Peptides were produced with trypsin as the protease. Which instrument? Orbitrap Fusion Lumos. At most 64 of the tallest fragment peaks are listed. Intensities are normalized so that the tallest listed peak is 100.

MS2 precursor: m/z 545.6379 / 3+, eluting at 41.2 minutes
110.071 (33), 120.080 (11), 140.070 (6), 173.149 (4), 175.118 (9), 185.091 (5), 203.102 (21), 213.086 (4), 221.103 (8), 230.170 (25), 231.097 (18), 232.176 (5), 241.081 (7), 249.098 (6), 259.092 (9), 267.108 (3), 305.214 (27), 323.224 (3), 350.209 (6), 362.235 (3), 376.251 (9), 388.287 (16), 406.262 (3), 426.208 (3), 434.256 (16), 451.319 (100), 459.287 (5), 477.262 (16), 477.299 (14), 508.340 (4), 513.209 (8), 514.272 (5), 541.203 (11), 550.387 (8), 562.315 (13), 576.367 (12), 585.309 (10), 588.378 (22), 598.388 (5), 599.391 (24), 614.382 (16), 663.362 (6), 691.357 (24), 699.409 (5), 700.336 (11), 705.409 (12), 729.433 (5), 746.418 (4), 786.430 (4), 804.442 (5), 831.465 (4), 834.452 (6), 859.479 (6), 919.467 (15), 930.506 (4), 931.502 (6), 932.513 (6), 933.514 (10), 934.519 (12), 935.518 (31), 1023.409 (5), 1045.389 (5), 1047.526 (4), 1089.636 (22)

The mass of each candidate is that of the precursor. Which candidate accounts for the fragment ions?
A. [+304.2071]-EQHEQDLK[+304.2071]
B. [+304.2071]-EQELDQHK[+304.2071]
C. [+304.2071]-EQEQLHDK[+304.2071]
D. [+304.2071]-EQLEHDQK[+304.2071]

B, peptide [+304.2071]-EQELDQHK[+304.2071]. Matches (b and y ions) = 3 for A, 9 for B, 5 for C and 5 for D.

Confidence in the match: near certain
Peak assignments: y1 at 451.319; y2 at 588.378; y4 at 831.465; b1 at 434.256; b2 at 562.315; b3 at 691.357; b4 at 804.442; b5 at 919.467; b6 at 1047.526; y3-NH3 at 699.409; y3-NH3++ at 350.209; b4-H2O at 786.430; a1 at 406.262; a3 at 663.362; imm(H) at 110.071; intact tag at 305.214